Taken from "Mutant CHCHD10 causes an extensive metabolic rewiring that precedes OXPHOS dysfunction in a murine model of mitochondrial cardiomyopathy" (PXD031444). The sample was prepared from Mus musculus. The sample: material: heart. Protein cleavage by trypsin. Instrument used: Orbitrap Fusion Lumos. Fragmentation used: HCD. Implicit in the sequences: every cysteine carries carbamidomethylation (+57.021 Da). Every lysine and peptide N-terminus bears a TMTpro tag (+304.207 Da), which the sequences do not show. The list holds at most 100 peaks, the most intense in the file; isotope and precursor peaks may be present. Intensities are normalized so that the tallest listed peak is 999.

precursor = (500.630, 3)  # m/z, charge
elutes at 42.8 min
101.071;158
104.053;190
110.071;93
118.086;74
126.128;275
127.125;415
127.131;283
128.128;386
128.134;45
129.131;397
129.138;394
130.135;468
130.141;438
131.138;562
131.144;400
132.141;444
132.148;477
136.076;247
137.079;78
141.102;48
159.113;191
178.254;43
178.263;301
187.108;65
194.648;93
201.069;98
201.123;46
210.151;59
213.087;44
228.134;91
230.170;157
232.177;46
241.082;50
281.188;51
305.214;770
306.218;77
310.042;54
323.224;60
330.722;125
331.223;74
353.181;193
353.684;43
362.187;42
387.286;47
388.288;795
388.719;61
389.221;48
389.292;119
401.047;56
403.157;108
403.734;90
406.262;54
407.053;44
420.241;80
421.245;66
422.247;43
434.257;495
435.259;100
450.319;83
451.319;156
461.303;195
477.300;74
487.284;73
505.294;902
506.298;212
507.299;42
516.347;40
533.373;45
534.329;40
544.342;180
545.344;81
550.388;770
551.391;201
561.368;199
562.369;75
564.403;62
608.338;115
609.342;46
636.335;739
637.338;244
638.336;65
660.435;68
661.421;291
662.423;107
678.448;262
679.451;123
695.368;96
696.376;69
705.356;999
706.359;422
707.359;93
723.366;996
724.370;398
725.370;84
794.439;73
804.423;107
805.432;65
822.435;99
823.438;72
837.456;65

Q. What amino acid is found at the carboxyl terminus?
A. Valine (V).

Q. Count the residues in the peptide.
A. 8 residues.

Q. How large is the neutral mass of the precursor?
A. The calculation (m/z − 1.00728) × 3 returns 1498.868 Da.

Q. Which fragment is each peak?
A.
* 101.07 = imm Q
* 104.05 = imm M
* 118.09 = y1
* 126.13 = reporter ion
* 127.13 = reporter ion
* 127.13 = reporter ion
* 128.13 = reporter ion
* 128.13 = reporter ion
* 129.13 = reporter ion
* 129.14 = reporter ion
* 130.14 = reporter ion
* 130.14 = reporter ion
* 131.14 = reporter ion
* 131.14 = reporter ion
* 132.14 = reporter ion
* 132.15 = reporter ion
* 159.11 = internal SV-CO
* 187.11 = internal SV
* 228.13 = internal VQ
* 305.21 = whole tag
* 306.22 = whole tag isotope
* 406.26 = a1
* 434.26 = b1
* 435.26 = b1 isotope
* 477.30 = a2
* 487.28 = b2-H2O
* 505.29 = b2
* 506.30 = b2 isotope
* 507.30 = b2 2nd isotope
* 533.37 = internal QK-CO
* 550.39 = y2
* 551.39 = y2 isotope
* 561.37 = internal QK
* 562.37 = internal QK isotope
* 608.34 = a3
* 609.34 = a3 isotope
* 636.34 = b3
* 637.34 = b3 isotope
* 638.34 = b3 2nd isotope
* 660.44 = y3-H2O
* 661.42 = y3-NH3
* 662.42 = y3-NH3 isotope
* 678.45 = y3
* 679.45 = y3 isotope
* 695.37 = a4
* 696.38 = a4 isotope
* 705.36 = b4-H2O
* 706.36 = b4-H2O isotope
* 707.36 = b4-H2O 2nd isotope
* 723.37 = b4
* 724.37 = b4 isotope
* 725.37 = b4 2nd isotope
* 794.44 = a5
* 804.42 = b5-H2O
* 805.43 = b5-H2O isotope
* 822.44 = b5
* 823.44 = b5 isotope

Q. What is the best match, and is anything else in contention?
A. EAMSVQKV
How sure: near certain
Could also be: none in contention